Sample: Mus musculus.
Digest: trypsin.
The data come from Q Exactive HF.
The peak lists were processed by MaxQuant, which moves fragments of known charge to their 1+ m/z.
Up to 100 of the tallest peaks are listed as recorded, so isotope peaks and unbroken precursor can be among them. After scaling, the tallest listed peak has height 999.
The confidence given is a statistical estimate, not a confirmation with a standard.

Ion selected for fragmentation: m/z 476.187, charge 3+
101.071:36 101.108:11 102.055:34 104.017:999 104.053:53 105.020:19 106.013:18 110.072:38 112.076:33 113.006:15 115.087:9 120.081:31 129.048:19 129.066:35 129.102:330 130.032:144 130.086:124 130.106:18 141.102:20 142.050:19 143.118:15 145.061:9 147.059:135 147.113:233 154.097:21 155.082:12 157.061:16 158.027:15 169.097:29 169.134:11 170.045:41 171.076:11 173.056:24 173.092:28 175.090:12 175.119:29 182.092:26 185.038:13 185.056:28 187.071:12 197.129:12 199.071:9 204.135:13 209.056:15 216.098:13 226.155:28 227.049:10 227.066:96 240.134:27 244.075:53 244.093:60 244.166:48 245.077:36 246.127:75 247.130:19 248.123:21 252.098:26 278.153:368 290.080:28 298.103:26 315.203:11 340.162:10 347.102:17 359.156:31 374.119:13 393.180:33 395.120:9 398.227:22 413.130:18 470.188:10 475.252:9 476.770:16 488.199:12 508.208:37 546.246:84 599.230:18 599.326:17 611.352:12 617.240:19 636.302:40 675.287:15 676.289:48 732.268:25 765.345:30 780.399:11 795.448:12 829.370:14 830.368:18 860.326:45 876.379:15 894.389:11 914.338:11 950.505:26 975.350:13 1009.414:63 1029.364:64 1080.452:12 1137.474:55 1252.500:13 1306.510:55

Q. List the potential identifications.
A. C[+71.0371]DGADEEKDDMK (90%)

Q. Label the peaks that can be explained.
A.
147.113	y1
278.153	y2
393.180	y3
508.208	y4
636.302	y5
765.345	y6
894.389	y7
1009.414	y8
1080.452	y9
1137.474	y10
1252.500	y11
290.080	b2
347.102	b3
129.102	y1-H2O
130.086	y1-NH3
876.379	y7-H2O
147.059	a1
470.188	parent-H2O+++
244.093	DGA internal
359.156	KDD internal
374.119	DEE internal
488.199	EKDD internal
101.108	immonium K
102.055	immonium E
104.053	immonium M
130.106	y1-H2O isotope

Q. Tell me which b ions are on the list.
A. b2 and b3.